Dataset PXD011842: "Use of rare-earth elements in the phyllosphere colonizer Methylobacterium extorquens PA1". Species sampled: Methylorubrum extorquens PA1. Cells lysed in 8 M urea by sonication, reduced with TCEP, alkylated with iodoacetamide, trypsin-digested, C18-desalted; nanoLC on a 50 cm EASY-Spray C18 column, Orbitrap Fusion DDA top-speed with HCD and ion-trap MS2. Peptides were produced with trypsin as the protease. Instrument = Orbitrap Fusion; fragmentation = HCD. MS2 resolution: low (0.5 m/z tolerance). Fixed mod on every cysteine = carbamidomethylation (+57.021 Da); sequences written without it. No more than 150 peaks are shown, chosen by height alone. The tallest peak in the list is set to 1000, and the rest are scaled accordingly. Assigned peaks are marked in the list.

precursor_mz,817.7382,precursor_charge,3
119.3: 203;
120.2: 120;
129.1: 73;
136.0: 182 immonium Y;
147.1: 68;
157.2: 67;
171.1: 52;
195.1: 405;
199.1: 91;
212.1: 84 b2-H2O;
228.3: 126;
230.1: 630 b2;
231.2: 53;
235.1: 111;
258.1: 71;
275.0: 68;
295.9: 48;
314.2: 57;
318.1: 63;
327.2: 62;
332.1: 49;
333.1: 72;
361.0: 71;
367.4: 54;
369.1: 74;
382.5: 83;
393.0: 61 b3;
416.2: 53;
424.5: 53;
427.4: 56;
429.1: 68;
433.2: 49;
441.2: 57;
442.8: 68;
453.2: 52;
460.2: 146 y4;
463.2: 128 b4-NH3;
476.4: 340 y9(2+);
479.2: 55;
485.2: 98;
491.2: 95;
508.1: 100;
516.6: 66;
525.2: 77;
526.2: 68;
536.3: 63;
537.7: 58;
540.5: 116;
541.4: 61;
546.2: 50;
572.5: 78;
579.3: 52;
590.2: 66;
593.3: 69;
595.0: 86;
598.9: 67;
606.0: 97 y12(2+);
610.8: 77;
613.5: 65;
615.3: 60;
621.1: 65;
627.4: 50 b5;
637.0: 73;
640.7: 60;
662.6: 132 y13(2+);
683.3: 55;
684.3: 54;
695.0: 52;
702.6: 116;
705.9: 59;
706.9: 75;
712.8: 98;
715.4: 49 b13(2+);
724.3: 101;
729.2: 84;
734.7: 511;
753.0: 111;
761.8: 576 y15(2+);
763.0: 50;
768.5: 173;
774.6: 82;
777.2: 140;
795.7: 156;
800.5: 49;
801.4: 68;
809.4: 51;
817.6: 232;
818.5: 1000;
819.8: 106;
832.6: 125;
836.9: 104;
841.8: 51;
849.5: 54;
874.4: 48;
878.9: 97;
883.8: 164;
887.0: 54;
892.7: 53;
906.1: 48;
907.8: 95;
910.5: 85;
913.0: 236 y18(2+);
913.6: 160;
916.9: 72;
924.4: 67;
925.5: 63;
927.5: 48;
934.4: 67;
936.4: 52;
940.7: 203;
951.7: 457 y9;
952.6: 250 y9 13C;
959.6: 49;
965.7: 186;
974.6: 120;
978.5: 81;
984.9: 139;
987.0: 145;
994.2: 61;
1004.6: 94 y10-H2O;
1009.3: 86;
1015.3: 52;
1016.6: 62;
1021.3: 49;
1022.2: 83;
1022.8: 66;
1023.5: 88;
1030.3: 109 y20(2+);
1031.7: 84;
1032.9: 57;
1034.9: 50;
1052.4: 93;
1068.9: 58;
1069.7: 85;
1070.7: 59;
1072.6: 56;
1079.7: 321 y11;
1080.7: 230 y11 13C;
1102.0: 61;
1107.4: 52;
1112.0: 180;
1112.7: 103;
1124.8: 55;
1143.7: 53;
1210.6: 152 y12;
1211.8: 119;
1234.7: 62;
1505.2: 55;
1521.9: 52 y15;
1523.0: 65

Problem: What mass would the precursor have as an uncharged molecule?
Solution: Neutral mass: 2450.193 Da; formula: (m/z − 1.00728) × 3.

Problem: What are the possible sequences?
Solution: TQYSFSTDPTLMGAPSGHLVSVR
Confidence: confident, 99%

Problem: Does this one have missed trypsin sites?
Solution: There are none.

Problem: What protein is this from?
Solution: Formate--tetrahydrofolate ligase (fhs, A9VZT0), residues 490 to 512.